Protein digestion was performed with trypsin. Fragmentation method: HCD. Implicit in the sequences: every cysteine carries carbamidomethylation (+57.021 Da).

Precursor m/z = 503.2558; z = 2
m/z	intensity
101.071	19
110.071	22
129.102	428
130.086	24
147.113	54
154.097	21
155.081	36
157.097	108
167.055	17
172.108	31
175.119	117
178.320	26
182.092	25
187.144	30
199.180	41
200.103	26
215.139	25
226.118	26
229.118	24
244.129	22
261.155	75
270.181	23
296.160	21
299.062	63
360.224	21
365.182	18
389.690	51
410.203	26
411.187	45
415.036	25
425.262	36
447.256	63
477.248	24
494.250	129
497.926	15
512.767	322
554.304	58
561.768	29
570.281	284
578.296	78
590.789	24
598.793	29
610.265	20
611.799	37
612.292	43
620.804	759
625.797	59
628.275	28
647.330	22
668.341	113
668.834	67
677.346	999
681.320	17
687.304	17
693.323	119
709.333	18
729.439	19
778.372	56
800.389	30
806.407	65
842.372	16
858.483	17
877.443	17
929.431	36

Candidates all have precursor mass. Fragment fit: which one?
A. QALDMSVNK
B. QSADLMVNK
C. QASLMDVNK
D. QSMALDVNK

Pick A, QALDMSVNK. b and y ions with a match: 9 for A, 4 for B, 6 for C and 4 for D.

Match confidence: secure, 98%
What each peak is:
y1-H2O 129.10
precursor-H2O^2 494.25
y6 693.32
y5 578.30
y2 261.16
y7 806.41
y4 447.26
y1 147.11
b4-NH3 411.19
a2 172.11
b6-H2O 628.28
b4-H2O 410.20
b2 200.10
b2-H2O 182.09
y1-NH3 130.09
y2-NH3 244.13
b3-NH3 296.16
y3 360.22
a1 101.07
y8 877.44
b8-NH3 842.37